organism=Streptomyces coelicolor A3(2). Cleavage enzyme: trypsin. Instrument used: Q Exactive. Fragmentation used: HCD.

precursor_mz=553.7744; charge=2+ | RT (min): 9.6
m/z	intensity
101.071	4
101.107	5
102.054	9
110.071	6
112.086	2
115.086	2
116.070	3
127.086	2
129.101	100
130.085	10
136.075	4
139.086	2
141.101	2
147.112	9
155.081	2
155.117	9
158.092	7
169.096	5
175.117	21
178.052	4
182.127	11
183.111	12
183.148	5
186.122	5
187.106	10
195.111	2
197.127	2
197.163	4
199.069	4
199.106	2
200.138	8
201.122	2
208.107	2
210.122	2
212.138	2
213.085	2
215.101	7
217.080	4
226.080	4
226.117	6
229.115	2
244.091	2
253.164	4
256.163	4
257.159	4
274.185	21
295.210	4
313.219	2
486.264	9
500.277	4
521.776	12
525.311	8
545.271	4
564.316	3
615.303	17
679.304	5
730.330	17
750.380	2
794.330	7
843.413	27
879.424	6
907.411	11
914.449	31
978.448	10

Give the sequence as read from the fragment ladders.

Charge 2+ and m/z 553.7744 put the neutral mass of the precursor at 1105.534 Da.

y-ion series, C-terminus onward, starting at 19.018 (water plus a proton):
y1 175.117: +156.099 = R
y2 274.185: +99.068 = V
y(n) 679.304: +405.119 = a gap that this step does not resolve
y(n) 794.330: +115.026 = D
y(n) 907.411: +113.081 = L/I
y(n) 978.448: +71.037 = A
From the last y ion up to MH+: 128.09 = K

b ions, from the N-terminus, starting at a proton (1.007):
b2 200.138: +199.131 = possibly A + K (order not shown)
b3 313.219: +113.081 = L/I

From these steps alone: KALD[405.119]VR. L stands for leucine or isoleucine, which have the same mass.

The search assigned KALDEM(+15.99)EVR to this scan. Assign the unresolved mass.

EM(+15.99)E accounts for the 405.119 gap (calc. 405.121).
The whole peptide comes to 1105.544 Da, against 1105.534 measured.

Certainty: very high
Fragment matches: 175.117 y1 +R, 274.185 y2 +V, 679.304 y5 +EM(+15.99)E, 794.330 y6 +D, 907.411 y7 +L, 978.448 y8 +A, 200.138 b2 +KA, 313.219 b3 +L, 158.092 y1-NH3, 257.159 y2-NH3, 486.264 y4-CH4SO, 615.303 y5-CH4SO, 730.330 y6-CH4SO, 843.413 y7-CH4SO, 914.449 y8-CH4SO, 182.127 b2-H2O, 183.111 b2-NH3, 295.210 b3-H2O, 101.107 a1, 521.776 precursor-CH4SO^2, 102.054 imm. E, 112.086 imm. R-NH3